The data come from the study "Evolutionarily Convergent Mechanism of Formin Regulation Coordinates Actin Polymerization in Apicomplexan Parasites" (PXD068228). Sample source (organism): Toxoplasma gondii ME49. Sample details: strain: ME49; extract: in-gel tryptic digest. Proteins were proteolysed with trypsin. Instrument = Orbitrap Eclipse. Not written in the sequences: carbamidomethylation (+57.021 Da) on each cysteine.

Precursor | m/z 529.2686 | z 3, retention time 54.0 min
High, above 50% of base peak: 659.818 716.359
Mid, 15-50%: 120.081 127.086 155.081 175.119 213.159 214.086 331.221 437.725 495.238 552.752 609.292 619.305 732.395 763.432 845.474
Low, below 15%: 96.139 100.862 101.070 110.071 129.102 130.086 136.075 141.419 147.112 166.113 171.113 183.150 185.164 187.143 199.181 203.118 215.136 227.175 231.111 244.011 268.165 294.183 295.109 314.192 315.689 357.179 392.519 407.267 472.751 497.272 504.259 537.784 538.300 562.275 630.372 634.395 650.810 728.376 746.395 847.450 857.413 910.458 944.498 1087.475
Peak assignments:
175.119 y1+ +R
331.221 y2+ +R
166.113 y2++
630.372 y5+ +LAD
315.689 y5++
437.725 y7++ +ED
495.238 y8++ +D
552.752 y9++ +D
609.292 y10++ +L
659.818 y11++ +T
716.359 y12++ +L
155.081 b2+ +GP
268.165 b3+ +L
314.192 y2-NH3+
728.376 y6-NH3+
857.413 y7-NH3+
1087.475 y9-NH3+
650.810 y11-H2O++
127.086 a2+
Hits:
1. GPLTLDDEDLADRR (90%)
PTMs: none; Chemical formula: C65H108N20O26; Calculated mass: 1584.7744 Da; Mass error: +6.1 ppm; Intensity explained: 53%; Cleavages seen: 9 of 13; Neutral mass: 1584.784 Da; Residues whose order the peaks leave open: G1-P2, E8-D9, L10-D12